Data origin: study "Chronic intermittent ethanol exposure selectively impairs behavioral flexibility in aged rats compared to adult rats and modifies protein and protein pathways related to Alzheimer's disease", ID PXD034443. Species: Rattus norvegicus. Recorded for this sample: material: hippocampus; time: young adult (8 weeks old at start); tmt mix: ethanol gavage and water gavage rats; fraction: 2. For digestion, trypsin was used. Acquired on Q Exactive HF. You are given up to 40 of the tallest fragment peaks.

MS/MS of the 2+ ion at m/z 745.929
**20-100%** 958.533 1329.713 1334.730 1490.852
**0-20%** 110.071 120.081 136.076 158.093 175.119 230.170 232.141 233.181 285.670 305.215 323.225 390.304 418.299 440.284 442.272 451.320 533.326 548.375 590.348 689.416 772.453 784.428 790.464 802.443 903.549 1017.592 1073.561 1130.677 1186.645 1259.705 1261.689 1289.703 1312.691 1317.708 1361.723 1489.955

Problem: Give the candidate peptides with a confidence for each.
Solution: [TMTpro]-LN[Deamidated]GVTLNLEGR (prob. 99%)

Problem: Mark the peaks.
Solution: 1490.85 = precursor, 958.53 = y(9), 232.14 = y(2), 1073.56 = y(10), 533.33 = b(2), 418.30 = b(1), 305.22 = tag ion, 784.43 = y(7)-H2O, 790.46 = b(5), 175.12 = y(1), 689.42 = b(4), 1017.59 = b(7), 802.44 = y(7), 390.30 = a(1), 1130.68 = b(8), 772.45 = b(5)-H2O, 903.55 = b(6), 590.35 = b(3), 158.09 = y(1)-NH3

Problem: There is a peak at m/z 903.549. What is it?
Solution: The ion b(6) gives the peak at m/z 903.549; it corresponds to the first 6 residues (LNGVTL), charge 1+.

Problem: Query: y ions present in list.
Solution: y1, y2, y7, y9 and y10.

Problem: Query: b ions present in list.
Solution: b1, b2, b3, b4, b5, b6, b7 and b8.

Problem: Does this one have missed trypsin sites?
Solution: Count: 0.